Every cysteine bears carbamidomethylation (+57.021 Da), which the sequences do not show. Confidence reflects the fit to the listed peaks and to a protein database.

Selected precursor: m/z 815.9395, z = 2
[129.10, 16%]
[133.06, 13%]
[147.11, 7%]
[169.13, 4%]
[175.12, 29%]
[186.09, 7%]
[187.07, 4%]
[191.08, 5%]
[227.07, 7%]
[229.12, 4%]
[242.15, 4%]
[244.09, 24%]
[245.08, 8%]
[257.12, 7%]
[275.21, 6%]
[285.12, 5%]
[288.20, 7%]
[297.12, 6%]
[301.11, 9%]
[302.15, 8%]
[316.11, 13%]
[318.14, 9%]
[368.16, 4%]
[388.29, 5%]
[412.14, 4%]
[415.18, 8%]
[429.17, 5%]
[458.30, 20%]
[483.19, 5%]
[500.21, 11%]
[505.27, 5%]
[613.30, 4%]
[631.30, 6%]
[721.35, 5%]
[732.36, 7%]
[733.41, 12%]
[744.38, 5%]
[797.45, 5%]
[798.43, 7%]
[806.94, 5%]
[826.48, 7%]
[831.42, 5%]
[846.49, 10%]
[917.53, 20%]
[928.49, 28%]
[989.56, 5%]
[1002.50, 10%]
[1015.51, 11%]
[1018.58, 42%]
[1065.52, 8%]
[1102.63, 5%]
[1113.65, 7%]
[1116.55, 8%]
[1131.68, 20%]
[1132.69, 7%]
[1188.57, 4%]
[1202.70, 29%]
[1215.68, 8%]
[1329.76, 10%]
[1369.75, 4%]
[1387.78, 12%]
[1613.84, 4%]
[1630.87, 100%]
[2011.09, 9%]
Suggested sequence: DQGQALTALSEEIKK 0.99
Modifications: none
Elemental formula: C69H119N19O26
Precursor error: +4.3 ppm
Explained intensity: 49%
From protein: Acyl-CoA dehydrogenase (mmgC10, A0ABY3Z2E0)
Observed mass: 1629.864 Da
Order not shown by the fragments: D1-Q2, S10-E12
Fragment annotation:
y1-H2O	129.10
y1	147.11
b2-NH3	227.07
b2	244.09
internal GQA	257.12
y2	275.21
b3	301.11
y3	388.29
b4-NH3	412.14
b5-NH3	483.19
b5	500.21
b6	613.30
y6	733.41
p-H2O²⁺	806.94
y7	846.49
y8	917.53
y9	1018.58
y10-H2O	1113.65
y11	1202.70
y13	1387.78
p	1630.87

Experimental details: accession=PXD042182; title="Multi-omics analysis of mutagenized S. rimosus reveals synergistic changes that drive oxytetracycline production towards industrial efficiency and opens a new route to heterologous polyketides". The sample under study is from Streptomyces rimosus subsp. rimosus. Sample details: material: cells. Proteins were digested with trypsin. MS used: Q Exactive HF. Fragments with a clear isotope pattern were recalculated as singly charged ions.